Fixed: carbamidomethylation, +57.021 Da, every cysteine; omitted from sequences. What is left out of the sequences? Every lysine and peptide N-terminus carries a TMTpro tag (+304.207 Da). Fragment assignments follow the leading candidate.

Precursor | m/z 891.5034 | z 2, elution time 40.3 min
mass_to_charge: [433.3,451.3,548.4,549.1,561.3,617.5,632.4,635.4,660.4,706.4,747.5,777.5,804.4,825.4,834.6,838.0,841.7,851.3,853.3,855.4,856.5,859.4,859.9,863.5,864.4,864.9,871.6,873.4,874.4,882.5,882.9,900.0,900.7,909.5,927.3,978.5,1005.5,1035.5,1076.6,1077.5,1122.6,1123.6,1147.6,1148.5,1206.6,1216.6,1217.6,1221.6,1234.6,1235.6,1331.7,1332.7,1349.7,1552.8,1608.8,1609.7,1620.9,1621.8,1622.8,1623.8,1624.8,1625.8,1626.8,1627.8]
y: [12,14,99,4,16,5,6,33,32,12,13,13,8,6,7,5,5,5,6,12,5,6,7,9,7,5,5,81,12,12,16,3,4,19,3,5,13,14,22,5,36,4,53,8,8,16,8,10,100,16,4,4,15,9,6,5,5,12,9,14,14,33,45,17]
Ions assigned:
  451.3 y1 +K
  548.4 y2 +P
  635.4 y3 +S
  706.4 y4 +A
  777.5 y5 +A
  978.5 y7 +SN
  1035.5 y8 +G
  1122.6 y9 +S
  1221.6 y10 +V
  1349.7 y11 +Q
  433.3 b1 +Q
  561.3 b2 +Q
  660.4 b3 +V
  747.5 b4 +S
  804.4 b5 +G
  1005.5 b7 +SN
  1076.6 b8 +A
  1147.6 b9 +A
  1234.6 b10 +S
  617.5 y3-18
  873.4 b6-18
  1216.6 b10-18
  632.4 a3
  863.5 a6
  1206.6 a10
  882.5 precursor-18^2
  1077.5 b8 iso1
  1123.6 y9 iso1
  1148.5 b9 iso1
  1235.6 b10 iso1
Candidates, best first:
1. QQVSGSNAASPK (confident)
Molecular formula: C63[13C]14H130N18[15N]4O25
Precursor error: -0.3 ppm
Cleavages seen: 10 of 11
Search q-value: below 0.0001
Source protein: 5'-nucleotidase (KY5_3801c, A0A291QAT5)
Order taken from the database: S6-N7

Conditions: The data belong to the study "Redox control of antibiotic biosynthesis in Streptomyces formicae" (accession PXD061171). The origin of the sample is Streptomyces formicae. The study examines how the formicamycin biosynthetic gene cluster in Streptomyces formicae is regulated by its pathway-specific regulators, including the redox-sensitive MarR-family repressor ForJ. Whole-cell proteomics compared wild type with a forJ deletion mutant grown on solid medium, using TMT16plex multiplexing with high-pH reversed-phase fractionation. Conditions of this sample: material: whole-cell biomass; medium: SFM agar; time: 5 days growth. Digested with trypsin. Spectra were recorded on Orbitrap Eclipse using CID fragmentation. MS2 resolution: low (0.5 m/z tolerance).